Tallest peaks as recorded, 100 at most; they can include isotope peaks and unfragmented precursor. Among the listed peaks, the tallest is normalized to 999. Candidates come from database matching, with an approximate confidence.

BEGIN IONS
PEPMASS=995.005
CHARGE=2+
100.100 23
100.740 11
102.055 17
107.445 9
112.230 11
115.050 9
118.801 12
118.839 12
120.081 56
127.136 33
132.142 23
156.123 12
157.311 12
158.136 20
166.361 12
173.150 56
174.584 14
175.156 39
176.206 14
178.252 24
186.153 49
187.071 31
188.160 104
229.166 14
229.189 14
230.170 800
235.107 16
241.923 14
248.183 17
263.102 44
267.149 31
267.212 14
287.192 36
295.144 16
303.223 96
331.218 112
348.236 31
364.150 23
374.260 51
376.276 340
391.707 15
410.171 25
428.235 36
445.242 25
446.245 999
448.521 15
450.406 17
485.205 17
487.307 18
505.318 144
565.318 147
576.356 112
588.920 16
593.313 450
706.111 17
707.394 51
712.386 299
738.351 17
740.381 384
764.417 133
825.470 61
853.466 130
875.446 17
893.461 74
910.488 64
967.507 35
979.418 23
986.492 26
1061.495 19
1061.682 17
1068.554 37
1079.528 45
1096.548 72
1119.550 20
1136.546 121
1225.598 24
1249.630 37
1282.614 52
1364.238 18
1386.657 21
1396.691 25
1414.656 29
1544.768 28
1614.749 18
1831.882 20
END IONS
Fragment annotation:
mz,ion
102.055,imm E
115.050,GG internal
120.081,imm F
127.136,tag reporter
187.071,GE internal
230.170,cleaved tag
235.107,DF-CO internal
263.102,DF internal
267.149,FF-CO internal
295.144,FF internal
303.223,a1
331.218,b1
376.276,y1
410.171,DFF internal
428.235,b2-H2O
446.245,b2
487.307,y2-H2O
505.318,y2
565.318,a3
576.356,y3
593.313,b3
707.394,y4
712.386,a4
740.381,b4
764.417,y5
825.470,a5
853.466,b5
875.446,y6-H2O
893.461,y6
910.488,b6
967.507,b7
986.492,precursor-NH3++
1068.554,a8
1079.528,y8
1096.548,b8
1136.546,y9
1225.598,b9
1249.630,y10
1282.614,b10
1396.691,y11
Best candidate: [TMT6plex]-TDFFIGGEEGMAEK[TMT6plex]
Match probability: 0.99
Other candidates: n/a
Mods: a TMT 6/10/11-plex tag on the N-terminus and a TMT 6/10/11-plex tag on K14
Formula: C83[13C]8H139N17[15N]2O28S
Theoretical neutral mass: 1987.9967 Da
Share of listed intensity explained: 84%
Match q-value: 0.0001
Source protein: Nuclear migration protein nudC (NUDC, Q9Y266)
Precursor neutral mass: 1987.995 Da

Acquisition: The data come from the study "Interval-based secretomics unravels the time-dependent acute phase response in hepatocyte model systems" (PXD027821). The sample was sourced from Homo sapiens. Experimental condition: material: secretome (cell culture supernatant). Enzyme: trypsin. Analysis was carried out on Q Exactive.